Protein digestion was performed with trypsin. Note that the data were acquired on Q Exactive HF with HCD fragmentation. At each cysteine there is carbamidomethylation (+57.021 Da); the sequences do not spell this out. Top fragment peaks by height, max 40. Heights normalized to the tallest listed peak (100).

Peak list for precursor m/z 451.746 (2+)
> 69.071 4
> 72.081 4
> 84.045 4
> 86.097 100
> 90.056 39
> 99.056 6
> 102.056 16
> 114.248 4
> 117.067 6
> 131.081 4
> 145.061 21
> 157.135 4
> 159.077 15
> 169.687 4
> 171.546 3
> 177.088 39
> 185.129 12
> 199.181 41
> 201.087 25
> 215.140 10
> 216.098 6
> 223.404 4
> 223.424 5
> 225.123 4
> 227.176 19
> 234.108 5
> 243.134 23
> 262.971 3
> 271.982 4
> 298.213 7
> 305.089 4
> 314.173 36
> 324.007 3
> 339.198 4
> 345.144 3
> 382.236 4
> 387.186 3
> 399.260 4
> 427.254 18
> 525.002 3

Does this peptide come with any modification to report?
Negative.

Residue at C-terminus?
Alanine, A.

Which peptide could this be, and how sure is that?
ILAELEGSA
P(correct): 99%
Other possibilities: none in contention

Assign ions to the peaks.
mz,ion
84.045,immonium E-H2O
86.097,immonium L/I
90.056,y(1)
102.056,immonium E
117.067,int GS-CO
145.061,int GS
157.135,int LA-CO
159.077,y(2)-H2O
177.088,y(2)
185.129,int LA
199.181,a(2)
201.087,int AE
215.140,int EL-CO
216.098,y(3)-H2O
225.123,int EL-H2O
227.176,b(2)
234.108,y(3)
243.134,int EL
298.213,b(3)
314.173,int LAE
345.144,y(4)-H2O
387.186,int LEGS
399.260,a(4)
427.254,b(4)

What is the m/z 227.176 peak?
At m/z 227.176 the ion is b(2), which denotes the first 2 residues (IL), charge 1+.

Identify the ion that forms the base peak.
The signal at m/z 86.097 corresponds to immonium L/I, namely the immonium ion of leucine or isoleucine.

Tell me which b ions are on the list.
b2, b3 and b4.

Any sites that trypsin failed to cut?
None were missed.